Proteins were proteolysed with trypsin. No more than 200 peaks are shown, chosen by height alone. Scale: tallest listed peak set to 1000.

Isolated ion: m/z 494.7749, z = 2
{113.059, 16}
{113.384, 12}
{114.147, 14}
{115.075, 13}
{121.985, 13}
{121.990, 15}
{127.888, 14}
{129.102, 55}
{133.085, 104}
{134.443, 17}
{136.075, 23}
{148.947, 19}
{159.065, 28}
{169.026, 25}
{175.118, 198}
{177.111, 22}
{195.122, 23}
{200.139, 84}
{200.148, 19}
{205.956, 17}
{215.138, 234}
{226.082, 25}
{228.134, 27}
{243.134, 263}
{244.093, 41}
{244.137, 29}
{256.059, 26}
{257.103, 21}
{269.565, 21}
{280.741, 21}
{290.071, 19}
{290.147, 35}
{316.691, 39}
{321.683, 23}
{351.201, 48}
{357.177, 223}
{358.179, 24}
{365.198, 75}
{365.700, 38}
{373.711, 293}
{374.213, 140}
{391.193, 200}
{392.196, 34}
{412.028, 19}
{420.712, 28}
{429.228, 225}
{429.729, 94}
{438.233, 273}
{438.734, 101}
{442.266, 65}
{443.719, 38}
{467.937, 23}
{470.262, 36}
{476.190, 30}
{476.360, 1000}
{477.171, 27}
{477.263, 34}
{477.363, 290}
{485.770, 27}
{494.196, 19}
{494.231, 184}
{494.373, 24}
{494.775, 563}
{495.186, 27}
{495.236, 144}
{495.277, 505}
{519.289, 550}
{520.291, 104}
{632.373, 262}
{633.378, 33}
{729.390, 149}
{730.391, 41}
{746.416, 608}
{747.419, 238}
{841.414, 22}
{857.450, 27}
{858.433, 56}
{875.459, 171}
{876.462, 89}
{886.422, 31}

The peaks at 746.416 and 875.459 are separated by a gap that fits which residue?
The difference is 129.043, which corresponds to glutamate (E), residue mass 129.043.

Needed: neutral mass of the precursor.
The calculation (m/z − 1.00728) × 2 returns 987.535 Da.

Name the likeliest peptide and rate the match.
  LENIKTDR (99%)

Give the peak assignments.
* 746.416 = y6
* 494.775 = precursor(2+)
* 519.289 = y4
* 495.277 = precursor(2+)+i
* 373.711 = y6(2+)
* 438.233 = y7(2+)
* 243.134 = b2
* 632.373 = y5
* 747.419 = y6+i
* 215.138 = a2
* 429.228 = y7-H2O(2+)
* 357.177 = b3
* 391.193 = y3
* 175.118 = y1
* 875.459 = y7
* 729.390 = y6-NH3
* 374.213 = y6(2+)+i
* 520.291 = y4+i
* 438.734 = y7(2+)+i
* 429.729 = y7-H2O(2+)+i
* 876.462 = y7+i
* 200.139 = NI-CO internal
* 365.198 = y6-NH3(2+)
* 442.266 = a4
* 858.433 = y7-NH3
* 730.391 = y6-NH3+i
* 244.093 = EN internal
* 316.691 = y5(2+)
* 365.700 = y6-NH3(2+)+i
* 470.262 = b4
* 290.147 = y2
* 392.196 = y3+i
* 633.378 = y5+i
* 244.137 = b2+i
* 485.770 = precursor-H2O(2+)
* 228.134 = NI internal
* 857.450 = y7-H2O
* 226.082 = EN-H2O internal
* 358.179 = b3+i

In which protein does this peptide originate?
SpsA protein (O33742), residues 223 to 230; the same sequence is also encoded elsewhere (other genes: 10).

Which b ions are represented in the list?
b2, b3 and b4.

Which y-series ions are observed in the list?
y1, y2, y3, y4, y5, y6 and y7.